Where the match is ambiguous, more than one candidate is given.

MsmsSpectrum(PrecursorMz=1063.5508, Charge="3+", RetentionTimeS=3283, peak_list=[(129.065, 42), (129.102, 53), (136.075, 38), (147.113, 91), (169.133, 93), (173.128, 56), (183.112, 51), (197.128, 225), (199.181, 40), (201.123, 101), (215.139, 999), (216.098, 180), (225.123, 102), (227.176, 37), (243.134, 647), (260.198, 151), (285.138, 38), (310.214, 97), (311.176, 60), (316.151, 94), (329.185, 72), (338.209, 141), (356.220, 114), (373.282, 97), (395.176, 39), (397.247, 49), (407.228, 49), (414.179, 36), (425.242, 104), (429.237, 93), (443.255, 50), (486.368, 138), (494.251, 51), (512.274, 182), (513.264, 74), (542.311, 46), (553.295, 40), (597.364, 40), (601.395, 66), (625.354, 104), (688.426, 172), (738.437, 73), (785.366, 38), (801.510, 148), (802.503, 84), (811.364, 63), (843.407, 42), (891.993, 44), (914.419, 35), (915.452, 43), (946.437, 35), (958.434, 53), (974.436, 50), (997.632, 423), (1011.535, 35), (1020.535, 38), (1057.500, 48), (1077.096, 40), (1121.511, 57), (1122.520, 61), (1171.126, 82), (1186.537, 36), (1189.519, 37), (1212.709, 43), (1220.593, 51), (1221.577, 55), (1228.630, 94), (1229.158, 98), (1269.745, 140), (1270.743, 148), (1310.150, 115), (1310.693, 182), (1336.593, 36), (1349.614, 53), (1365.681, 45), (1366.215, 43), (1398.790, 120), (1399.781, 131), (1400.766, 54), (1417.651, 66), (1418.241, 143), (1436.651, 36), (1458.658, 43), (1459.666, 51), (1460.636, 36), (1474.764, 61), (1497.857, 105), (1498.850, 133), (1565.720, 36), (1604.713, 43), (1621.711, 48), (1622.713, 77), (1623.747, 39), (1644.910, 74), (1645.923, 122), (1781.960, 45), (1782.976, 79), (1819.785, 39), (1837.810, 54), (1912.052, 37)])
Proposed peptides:
1. EILSQYDSTIQEHFVEGSQPVLSDLLLK | near certain
Modified residues: none
Elemental formula: C143H226N34O48
Theoretical neutral mass: 3187.6289 Da
Precursor error: +0.5 ppm
Share of listed intensity explained: 66%
Bond coverage: 16 of 27
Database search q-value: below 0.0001
Observed mass: 3187.631 Da
Order not fixed by the main ion series: Q5-H13, G17-Q19, P20-V21
Interpreted peaks: y1-H2O (129.102), imm Y (136.075), y1 (147.113), int(PV-CO) (169.133), int(LS-CO) (173.128), int(LS-H2O) (183.112), int(PV) (197.128), int(IL-CO) (199.181), int(LS) (201.123), a2 (215.139), int(SQ) (216.098), b2-H2O (225.123), int(IL) (227.176), b2 (243.134), y2 (260.198), int(HF) (285.138), int(PVL) (310.214), int(LSD) (316.151), int(LSQ) (329.185), b3-H2O (338.209), b3 (356.220), y3 (373.282), int(PVLS) (397.247), int(EHF) (414.179), b4-H2O (425.242), int(LSDL) (429.237), b4 (443.255), y4 (486.368), int(PVLSD) (512.274), b5-H2O (553.295), y5 (601.395), int(PVLSDL) (625.354), y6 (688.426), y7 (801.510), y9 (997.632), y18-NH3++ (1011.535), y27+++ (1020.535), y12 (1269.745), y12 isotope (1270.743), y13 (1398.790), y13 isotope (1399.781), y14 (1497.857), y14 isotope (1498.850), y15 (1644.910), y15 isotope (1645.923)

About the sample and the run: The biological material was derived from Mus musculus. The sample: material: liver; extract: carbamyl-lysine peptide immunoenrichment. The proteins had been digested by trypsin. Instrument: Orbitrap Fusion Lumos (fragmentation by HCD).